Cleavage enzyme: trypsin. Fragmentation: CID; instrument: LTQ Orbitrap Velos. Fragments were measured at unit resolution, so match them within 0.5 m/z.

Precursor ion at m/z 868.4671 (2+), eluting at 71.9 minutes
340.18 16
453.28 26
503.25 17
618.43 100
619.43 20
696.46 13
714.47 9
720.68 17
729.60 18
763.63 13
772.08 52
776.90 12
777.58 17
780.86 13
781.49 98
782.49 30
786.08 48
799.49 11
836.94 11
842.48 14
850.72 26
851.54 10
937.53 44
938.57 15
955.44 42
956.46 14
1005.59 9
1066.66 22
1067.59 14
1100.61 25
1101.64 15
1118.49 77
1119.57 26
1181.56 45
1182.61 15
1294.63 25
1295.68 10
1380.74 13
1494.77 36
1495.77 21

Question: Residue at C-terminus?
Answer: Phenylalanine, F.

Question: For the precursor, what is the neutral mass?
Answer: 1734.920 Da [(m/z − 1.00728) × 2].

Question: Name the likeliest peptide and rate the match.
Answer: IQSLIDEGVYPNKLF [99%]

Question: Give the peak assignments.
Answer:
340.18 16 n/a
453.28 26 n/a
503.25 17 y4-H2O
618.43 100 y5
619.43 20 y5 M+1
696.46 13 n/a
714.47 9 n/a
720.68 17 n/a
729.60 18 b13 2+
763.63 13 n/a
772.08 52 n/a
776.90 12 n/a
777.58 17 n/a
780.86 13 n/a
781.49 98 y6
782.49 30 y6 M+1
786.08 48 b14 2+
799.49 11 b7
836.94 11 n/a
842.48 14 n/a
850.72 26 n/a
851.54 10 n/a
937.53 44 y8
938.57 15 n/a
955.44 42 b9
956.46 14 b9 M+1
1005.59 9 n/a
1066.66 22 y9
1067.59 14 y9 M+1
1100.61 25 b10-H2O
1101.64 15 b10-H2O M+1
1118.49 77 b10
1119.57 26 b10 M+1
1181.56 45 y10
1182.61 15 y10 M+1
1294.63 25 y11
1295.68 10 y11 M+1
1380.74 13 n/a
1494.77 36 y13
1495.77 21 y13 M+1

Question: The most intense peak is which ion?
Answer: It is y5 at m/z 618.43: the last 5 residues (PNKLF), charge 1+.

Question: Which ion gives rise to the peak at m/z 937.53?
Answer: Ion y8 is the peak at m/z 937.53: the last 8 residues (GVYPNKLF), charge 1+.

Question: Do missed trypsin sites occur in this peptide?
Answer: 1, C-terminal to K13.